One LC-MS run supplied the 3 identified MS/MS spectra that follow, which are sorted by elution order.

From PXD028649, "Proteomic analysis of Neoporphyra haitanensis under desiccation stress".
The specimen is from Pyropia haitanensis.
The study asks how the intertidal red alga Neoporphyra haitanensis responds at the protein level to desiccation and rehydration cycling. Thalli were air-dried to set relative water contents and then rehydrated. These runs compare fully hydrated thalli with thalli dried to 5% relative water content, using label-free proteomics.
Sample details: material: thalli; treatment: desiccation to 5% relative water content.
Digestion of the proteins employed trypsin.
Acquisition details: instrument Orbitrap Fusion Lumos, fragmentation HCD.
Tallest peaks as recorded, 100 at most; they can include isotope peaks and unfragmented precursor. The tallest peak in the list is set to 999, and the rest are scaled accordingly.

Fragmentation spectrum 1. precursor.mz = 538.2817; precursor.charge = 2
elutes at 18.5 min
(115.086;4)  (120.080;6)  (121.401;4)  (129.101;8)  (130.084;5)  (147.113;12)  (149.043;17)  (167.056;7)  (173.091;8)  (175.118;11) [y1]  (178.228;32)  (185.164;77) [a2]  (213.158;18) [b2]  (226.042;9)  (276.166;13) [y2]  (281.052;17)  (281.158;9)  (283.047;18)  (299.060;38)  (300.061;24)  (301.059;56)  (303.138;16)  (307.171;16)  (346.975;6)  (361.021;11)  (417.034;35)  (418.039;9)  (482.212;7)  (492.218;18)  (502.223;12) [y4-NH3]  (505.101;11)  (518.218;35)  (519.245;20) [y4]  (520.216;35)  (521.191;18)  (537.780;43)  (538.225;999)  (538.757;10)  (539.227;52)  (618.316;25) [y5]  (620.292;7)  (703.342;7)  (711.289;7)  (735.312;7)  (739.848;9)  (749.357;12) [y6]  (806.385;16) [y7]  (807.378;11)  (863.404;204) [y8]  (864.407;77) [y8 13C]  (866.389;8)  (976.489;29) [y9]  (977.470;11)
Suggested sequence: VLGGMVNETR
Certainty: 0.99
Not ruled out: -
Molecular formula: C44H78N14O15S
From protein: Uncharacterized protein (I4F81_001442, A0ACC3BLP7)

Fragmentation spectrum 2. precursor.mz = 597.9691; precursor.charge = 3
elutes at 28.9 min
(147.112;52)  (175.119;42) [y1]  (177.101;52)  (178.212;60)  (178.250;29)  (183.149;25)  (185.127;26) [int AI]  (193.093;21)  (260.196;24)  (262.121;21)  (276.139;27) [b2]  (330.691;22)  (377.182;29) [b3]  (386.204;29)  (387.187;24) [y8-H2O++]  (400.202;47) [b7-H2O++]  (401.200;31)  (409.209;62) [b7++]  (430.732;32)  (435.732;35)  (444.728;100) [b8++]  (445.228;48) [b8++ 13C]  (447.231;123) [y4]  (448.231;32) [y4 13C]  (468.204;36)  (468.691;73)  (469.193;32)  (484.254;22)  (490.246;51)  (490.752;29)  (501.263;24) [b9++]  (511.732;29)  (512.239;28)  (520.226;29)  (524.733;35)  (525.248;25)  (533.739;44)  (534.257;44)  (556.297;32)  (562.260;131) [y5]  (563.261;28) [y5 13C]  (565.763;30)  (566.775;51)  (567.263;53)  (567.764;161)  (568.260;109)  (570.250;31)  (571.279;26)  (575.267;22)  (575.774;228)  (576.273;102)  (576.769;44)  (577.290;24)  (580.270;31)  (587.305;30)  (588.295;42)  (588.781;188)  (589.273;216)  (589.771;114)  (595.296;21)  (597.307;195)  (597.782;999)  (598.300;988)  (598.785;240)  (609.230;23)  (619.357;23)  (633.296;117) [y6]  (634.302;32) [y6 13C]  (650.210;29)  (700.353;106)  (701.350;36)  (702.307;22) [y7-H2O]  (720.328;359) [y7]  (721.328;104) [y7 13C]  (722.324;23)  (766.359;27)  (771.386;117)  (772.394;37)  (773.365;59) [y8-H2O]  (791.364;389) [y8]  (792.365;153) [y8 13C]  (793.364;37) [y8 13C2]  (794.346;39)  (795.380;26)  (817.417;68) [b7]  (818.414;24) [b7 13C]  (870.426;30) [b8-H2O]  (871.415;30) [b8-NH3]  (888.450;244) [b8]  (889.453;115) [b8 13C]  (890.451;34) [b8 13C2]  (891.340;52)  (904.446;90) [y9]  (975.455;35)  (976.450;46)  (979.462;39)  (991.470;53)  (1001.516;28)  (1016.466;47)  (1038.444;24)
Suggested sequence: M(+15.99)KTPITEAIASADSQGR
Certainty: 0.99
Not ruled out: -
Molecular formula: C73H126N22O28S
From protein: C-phycocyanin alpha chain (cpcA, Q1XDA9)

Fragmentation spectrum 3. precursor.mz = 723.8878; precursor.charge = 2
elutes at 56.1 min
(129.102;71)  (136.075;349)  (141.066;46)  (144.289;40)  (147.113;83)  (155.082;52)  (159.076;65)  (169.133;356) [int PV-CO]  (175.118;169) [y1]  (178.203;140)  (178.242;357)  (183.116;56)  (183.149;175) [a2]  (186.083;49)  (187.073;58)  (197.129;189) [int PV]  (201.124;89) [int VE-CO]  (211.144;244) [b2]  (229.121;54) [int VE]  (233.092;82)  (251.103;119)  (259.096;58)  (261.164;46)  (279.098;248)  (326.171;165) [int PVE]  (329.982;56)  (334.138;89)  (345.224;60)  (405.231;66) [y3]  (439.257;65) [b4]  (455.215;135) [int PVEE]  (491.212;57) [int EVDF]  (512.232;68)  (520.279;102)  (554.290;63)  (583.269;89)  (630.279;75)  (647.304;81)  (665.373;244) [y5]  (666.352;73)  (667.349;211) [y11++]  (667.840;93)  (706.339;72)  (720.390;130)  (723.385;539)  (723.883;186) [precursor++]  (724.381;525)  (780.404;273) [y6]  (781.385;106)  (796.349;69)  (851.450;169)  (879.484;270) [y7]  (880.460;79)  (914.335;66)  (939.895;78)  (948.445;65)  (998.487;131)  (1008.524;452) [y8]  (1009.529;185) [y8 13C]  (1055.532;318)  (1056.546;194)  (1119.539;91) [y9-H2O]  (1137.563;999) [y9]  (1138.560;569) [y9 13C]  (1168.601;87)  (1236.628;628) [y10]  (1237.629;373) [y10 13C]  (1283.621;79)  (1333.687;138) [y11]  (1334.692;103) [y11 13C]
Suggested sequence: LPVEEVDFLVMR
Certainty: 0.99
Not ruled out: -
Molecular formula: C66H107N15O19S
From protein: Uncharacterized protein (I4F81_010459, A0ACC3CCR1)